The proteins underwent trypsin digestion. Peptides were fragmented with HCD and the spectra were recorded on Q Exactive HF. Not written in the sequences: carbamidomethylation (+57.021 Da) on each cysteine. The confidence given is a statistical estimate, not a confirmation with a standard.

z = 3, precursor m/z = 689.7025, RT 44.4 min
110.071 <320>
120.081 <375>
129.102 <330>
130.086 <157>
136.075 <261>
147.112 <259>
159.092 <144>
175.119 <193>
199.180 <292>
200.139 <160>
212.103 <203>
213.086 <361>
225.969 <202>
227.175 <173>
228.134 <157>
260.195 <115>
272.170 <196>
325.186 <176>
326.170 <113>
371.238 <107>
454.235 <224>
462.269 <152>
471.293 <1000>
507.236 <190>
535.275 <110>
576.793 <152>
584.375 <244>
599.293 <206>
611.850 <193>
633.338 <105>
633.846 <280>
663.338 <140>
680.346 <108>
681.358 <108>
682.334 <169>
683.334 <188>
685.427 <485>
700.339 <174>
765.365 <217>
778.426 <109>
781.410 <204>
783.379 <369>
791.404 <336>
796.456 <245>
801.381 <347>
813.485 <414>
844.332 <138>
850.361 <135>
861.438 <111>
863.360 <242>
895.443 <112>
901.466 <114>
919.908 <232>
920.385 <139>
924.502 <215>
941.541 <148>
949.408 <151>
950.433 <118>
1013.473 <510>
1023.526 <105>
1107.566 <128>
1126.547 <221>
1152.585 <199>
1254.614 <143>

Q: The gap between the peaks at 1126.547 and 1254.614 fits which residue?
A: A residue mass of 128.059, that of glutamine (Q), matches the observed gap of 128.067.

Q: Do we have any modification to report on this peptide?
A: Negative.

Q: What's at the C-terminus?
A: K, lysine.

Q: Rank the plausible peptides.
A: YQHGLTTPDLQQTLPNLK
P(correct): 99%
Also possible: none close

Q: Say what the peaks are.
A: 471.293 = y4, 1013.473 = b9, 685.427 = y6, 813.485 = y7, 783.379 = b7-H2O, 213.086 = internal PD, 801.381 = b7, 129.102 = y1-H2O, 110.071 = imm. H, 633.846 = y11++, 136.075 = imm. Y, 147.112 = y1, 796.456 = y7-NH3, 584.375 = y5, 1126.547 = b10, 924.502 = y8-NH3, 599.293 = b5, 212.103 = internal PN, 507.236 = b9++, 683.334 = b12-NH3++, 325.186 = internal LPN, 700.339 = b6, 682.334 = b6-H2O, 200.139 = internal NL-CO, 130.086 = y1-NH3, 228.134 = internal NL, 462.269 = y8-H2O++, 941.541 = y8, 1254.614 = b11, 260.195 = y2, 326.170 = internal PDL, 895.443 = b16-H2O++

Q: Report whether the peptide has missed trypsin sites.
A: Missed cleavages: none.

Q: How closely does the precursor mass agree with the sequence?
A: m/z calculated: 689.7005. Resulting error: +2.9 ppm.